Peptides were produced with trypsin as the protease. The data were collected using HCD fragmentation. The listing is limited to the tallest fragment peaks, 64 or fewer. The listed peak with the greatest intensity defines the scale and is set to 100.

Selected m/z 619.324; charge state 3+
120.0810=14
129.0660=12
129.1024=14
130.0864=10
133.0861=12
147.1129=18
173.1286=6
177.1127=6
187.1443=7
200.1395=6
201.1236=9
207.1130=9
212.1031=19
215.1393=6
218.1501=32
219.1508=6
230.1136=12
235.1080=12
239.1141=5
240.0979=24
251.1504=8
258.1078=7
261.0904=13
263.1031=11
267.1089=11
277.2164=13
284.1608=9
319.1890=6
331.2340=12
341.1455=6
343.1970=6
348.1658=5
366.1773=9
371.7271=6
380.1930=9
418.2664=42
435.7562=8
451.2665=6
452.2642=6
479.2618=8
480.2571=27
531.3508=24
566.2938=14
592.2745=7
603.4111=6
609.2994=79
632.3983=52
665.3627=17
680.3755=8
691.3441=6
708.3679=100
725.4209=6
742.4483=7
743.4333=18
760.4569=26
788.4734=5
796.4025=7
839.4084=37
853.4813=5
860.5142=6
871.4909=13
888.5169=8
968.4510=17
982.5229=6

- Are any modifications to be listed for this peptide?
  Reportable modification: yes; carbamylation on the N-terminus.

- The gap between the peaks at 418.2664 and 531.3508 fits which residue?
  Spacing 113.0844 -> leucine or isoleucine (L/I), residue mass 113.0841.

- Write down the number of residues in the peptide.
  16 residues in total.

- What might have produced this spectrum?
  (carb)-SVLHEVMEQQTLSIAK, 99%

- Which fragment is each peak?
  y1-18 (129.1024); y1-17 (130.0864); y1 (147.1129); internal-TL-28 (187.1443); y2-18 (200.1395); y2-17 (201.1236); b2-18 (212.1031); internal-TL (215.1393); y2 (218.1501); y2 13C (219.1508); b2 (230.1136); internal-HE-28 (239.1141); internal-EQ-18 (240.0979); internal-LH (251.1504); internal-EQ (258.1078); internal-ME (261.0904); internal-HE (267.1089); y3 (331.2340); b3 (343.1970); internal-HEV-18 (348.1658); internal-HEV (366.1773); y7-18^2 (371.7271); internal-LHE (380.1930); y4 (418.2664); y8-18^2 (435.7562); a4 (452.2642); internal-VLHE (479.2618); b4 (480.2571); y5 (531.3508); y10-17^2 (566.2938); b5 (609.2994); y6 (632.3983); a6 (680.3755); b6 (708.3679); y7-18 (742.4483); y7-17 (743.4333); y7 (760.4569); b7 (839.4084); y8-17 (871.4909); y8 (888.5169); b8 (968.4510)